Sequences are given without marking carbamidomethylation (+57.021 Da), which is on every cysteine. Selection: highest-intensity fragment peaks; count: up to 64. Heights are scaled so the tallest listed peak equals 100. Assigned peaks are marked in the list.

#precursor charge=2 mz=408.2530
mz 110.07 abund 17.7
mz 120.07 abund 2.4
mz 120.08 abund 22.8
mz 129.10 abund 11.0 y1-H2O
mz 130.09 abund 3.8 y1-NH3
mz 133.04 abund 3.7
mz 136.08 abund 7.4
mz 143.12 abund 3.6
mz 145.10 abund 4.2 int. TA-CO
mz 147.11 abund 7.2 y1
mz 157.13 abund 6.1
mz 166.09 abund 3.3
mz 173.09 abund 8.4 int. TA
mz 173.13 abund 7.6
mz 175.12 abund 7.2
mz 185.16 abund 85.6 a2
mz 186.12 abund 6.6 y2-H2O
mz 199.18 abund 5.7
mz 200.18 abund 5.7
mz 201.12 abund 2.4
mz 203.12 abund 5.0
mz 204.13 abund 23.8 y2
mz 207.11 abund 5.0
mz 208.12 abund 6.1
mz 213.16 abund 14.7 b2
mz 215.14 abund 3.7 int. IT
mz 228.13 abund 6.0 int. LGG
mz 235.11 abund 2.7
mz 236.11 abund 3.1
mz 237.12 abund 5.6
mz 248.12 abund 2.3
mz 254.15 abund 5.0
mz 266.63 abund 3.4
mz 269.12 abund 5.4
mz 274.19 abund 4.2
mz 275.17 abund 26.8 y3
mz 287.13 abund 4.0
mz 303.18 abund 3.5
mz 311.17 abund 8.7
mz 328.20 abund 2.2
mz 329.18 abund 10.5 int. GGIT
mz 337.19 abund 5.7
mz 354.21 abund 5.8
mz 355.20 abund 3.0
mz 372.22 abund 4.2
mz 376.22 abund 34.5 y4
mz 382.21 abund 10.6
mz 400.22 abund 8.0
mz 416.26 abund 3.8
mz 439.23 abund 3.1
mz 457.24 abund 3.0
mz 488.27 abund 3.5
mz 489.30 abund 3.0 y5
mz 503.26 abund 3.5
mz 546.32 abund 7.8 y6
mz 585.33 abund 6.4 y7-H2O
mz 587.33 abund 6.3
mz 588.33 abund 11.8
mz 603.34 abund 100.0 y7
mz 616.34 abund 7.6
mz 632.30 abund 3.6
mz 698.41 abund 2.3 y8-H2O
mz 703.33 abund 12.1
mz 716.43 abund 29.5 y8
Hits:
  VLGGITAGK (0.99)
Mods: none; Theoretical neutral mass: 814.4913 Da; Bonds covered: 8 of 8; Stretches of unproven order: none

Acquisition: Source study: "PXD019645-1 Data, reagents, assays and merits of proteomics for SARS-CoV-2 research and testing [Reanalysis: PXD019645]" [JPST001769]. Digestion of the proteins employed trypsin. MS used: Orbitrap Fusion Lumos.